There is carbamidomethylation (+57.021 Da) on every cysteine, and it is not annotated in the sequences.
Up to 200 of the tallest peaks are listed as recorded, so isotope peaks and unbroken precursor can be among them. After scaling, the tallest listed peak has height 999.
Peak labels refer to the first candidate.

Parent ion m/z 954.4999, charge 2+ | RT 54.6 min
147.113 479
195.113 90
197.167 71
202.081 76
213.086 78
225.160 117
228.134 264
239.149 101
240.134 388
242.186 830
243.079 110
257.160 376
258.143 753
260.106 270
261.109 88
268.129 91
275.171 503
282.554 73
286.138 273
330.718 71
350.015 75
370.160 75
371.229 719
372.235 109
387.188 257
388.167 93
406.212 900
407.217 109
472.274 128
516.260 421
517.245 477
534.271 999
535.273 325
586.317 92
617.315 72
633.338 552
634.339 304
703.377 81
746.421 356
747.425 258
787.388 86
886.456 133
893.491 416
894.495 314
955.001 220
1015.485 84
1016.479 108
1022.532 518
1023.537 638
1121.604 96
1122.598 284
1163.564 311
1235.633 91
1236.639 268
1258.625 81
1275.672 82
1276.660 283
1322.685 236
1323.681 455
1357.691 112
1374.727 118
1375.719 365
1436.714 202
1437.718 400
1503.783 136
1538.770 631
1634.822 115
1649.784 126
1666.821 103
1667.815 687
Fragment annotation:
534.27  y4
406.21  y3
242.19  b2
258.14  y2-NH3
371.23  b3
1023.54  y8 M+1
633.34  y5
1022.53  y8
275.17  y2
147.11  y1
517.25  y4-NH3
516.26  y4-H2O
893.49  y7
257.16  y2-H2O
746.42  y6
535.27  y4 M+1
894.50  y7 M+1
634.34  y5 M+1
260.11  internal-QM
228.13  internal-VQ
747.43  y6 M+1
1322.69  y11
1436.71  y12
886.46  b8
472.27  b4
1649.78  y14-NH3
1374.73  b12
225.16  b2-NH3
1357.69  b12-NH3
407.22  y3 M+1
372.24  b3 M+1
1666.82  y14
1121.60  y9
388.17  internal-QMQ
586.32  b5
1235.63  y10
261.11  internal-QM M+1
787.39  b7
1275.67  b11
1258.63  b11-NH3
202.08  internal-NS
Proposed peptides:
* LKETNSNVEFLVQMQK (high)
Molecular formula: C83H138N22O27S | Calculated monoisotopic mass: 1906.9822 Da | Mass error: +1.6 ppm | Matched intensity: 67% | Bonds covered: 14 of 15 | From protein: Transcription termination factor Rho (rho, A0A4Y4B8I8) | Residues: 604-619 | Stretches of unproven order: L1-K2

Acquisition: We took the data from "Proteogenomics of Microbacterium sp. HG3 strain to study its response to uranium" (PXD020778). The origin of the sample is Microbacterium sp. Conditions of this sample: strain: HG3. The proteins had been digested by trypsin. The mass spectrometer was Q Exactive HF.